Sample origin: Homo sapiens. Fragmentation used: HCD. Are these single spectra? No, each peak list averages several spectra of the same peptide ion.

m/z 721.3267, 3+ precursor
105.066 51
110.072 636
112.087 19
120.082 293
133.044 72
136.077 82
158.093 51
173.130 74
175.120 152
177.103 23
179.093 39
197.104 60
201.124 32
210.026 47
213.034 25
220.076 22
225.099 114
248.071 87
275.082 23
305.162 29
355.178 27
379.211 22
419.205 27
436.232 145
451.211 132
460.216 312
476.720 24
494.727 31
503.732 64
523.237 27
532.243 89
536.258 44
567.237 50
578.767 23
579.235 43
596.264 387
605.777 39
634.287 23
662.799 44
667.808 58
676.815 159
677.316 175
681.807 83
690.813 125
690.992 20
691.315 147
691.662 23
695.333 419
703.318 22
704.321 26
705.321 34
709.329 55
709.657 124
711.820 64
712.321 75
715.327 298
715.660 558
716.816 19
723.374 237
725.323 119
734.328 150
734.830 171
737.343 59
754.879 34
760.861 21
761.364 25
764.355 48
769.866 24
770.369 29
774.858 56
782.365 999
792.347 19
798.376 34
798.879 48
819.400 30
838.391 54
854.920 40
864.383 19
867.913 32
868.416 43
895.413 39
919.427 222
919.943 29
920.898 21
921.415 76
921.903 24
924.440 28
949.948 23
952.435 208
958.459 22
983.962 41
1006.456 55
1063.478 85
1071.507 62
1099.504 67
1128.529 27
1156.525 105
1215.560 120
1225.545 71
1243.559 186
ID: SC(+57.02)YRGLTGGFGSHSVC(+57.02)GGFR
Confidence: 99%
Mods: carbamidomethylation on C2 and carbamidomethylation on C16; Cleavages seen: 17 of 19
Assigned peaks: y1 175.120; y3 379.211; y4 436.232; y5 596.264; y6 695.333; y7 782.365; y8 919.427; y8++ 460.216; y9 1006.456; y9++ 503.732; y10 1063.478; y10++ 532.243; y11++ 605.777; y12++ 634.287; y13++ 662.799; y15++ 769.866; y16++ 798.376; b2 248.071; b4 567.237; b6 737.343; b7 838.391; b8 895.413; b9 952.435; b9++ 476.720; b10 1099.504; b11 1156.525; b11++ 578.767; b12 1243.559; b13++ 690.813; b14++ 734.328; b18++ 920.898; y1-NH3 158.093; y2-NH3 305.162; y4-NH3 419.205; y5-NH3 579.235; y7-H2O 764.355; y8-H2O++ 451.211; y9-H2O++ 494.727; y10-H2O++ 523.237; y14-H2O++ 704.321; y15-H2O++ 760.861; y17-NH3++ 867.913; b12-H2O 1225.545; b13-H2O++ 681.807; b14-H2O++ 725.323; b15-H2O++ 774.858; a2 220.076; a9 924.440; a10 1071.507; a11 1128.529; a12 1215.560; prec-H2O+++ 715.327; prec-NH3+++ 715.660; internal SH-CO 197.104; internal SH 225.099; internal C(+57.02)GG 275.082; imm H 110.072; imm R-NH3 112.087; imm F 120.082; imm C(cam) 133.044; imm Y 136.077; b13++ 13C 691.315; b14++ 13C 734.830; y15-H2O++ 13C 761.364; y15++ 13C 770.369; y16++ 13C 798.879; y17-NH3++ 13C 868.416